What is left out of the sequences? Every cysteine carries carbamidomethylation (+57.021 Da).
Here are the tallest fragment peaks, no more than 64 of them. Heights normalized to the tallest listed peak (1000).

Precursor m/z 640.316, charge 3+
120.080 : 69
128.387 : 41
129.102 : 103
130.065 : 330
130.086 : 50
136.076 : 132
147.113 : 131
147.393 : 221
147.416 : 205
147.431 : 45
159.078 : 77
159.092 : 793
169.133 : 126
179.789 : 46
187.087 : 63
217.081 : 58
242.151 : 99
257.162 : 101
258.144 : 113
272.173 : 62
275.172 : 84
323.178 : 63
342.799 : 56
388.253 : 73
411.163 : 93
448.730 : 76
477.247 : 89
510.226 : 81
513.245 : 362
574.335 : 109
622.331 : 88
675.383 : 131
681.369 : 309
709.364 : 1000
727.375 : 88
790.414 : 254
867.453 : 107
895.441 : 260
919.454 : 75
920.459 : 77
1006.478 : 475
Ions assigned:
y1 +K	147.11
y2 +Q	275.17
y3 +L	388.25
y4 +W	574.34
y5 +T	675.38
y6 +D	790.41
y7 +E	919.45
y8 +S	1006.48
y15 2+	895.44
b7	727.38
y1-H2O	129.10
y1-NH3	130.09
y2-H2O	257.16
y2-NH3	258.14
b5-H2O	513.25
b7-H2O	709.36
a2	159.08
internal SE	217.08
internal LQ	242.15
Imm-W	159.09
y7 13C	920.46
Hits:
  EGSTRPVWSEDTWLQK | 99%
Calculated mass: 1917.9221 Da
Matched intensity: 66%
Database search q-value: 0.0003
From protein: Peptidyl-prolyl cis-trans isomerase E (LOC113492916, A0A7E5VDX0)
Position in protein: 92-107

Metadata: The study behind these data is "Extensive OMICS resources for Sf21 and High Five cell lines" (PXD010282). The study's record names Spodoptera frugiperda and Trichoplusia ni. Sample details: strain: High Five; material: cells; extract: tryptic peptides, high pH reversed-phase prefractionated; method: MaxQuant Andromeda peak list, HCD FTMS. The digestion used trypsin. Where isotope peaks gave a fragment's charge, it was converted to its singly charged m/z.